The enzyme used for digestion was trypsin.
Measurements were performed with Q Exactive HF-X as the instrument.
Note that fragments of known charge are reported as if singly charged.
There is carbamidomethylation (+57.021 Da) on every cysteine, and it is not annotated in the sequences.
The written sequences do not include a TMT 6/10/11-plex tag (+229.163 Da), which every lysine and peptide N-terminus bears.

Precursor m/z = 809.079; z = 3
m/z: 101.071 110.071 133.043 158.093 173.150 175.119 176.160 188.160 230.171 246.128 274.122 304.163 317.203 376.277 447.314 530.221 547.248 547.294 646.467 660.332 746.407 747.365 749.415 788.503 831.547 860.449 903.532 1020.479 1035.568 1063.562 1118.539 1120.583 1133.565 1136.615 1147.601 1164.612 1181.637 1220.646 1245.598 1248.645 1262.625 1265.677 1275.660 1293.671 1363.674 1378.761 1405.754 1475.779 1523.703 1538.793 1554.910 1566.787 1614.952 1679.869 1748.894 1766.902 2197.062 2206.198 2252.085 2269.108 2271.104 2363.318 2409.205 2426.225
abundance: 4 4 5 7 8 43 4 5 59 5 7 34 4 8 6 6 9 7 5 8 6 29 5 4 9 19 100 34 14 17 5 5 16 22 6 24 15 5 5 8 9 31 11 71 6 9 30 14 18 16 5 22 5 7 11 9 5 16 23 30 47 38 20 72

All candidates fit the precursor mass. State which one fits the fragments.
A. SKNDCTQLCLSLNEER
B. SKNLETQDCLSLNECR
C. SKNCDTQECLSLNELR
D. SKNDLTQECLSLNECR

Best fit: A
Matched ions (b and y): 14 for A, 3 for B, 6 for C and 4 for D.

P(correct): 99%
What each peak is: 101.07 immonium Q; 133.04 immonium C(cam); 158.09 y1-NH3; 175.12 y1; 230.17 whole tag; 304.16 y2; 317.20 b1; 530.22 y4-NH3; 547.25 y4; 646.47 a2; 660.33 y5; 747.37 y6; 788.50 b3; 860.45 y7; 903.53 b4; 1020.48 y8; 1035.57 a5; 1063.56 b5; 1133.57 y9; 1136.62 a6; 1164.61 b6; 1405.75 b8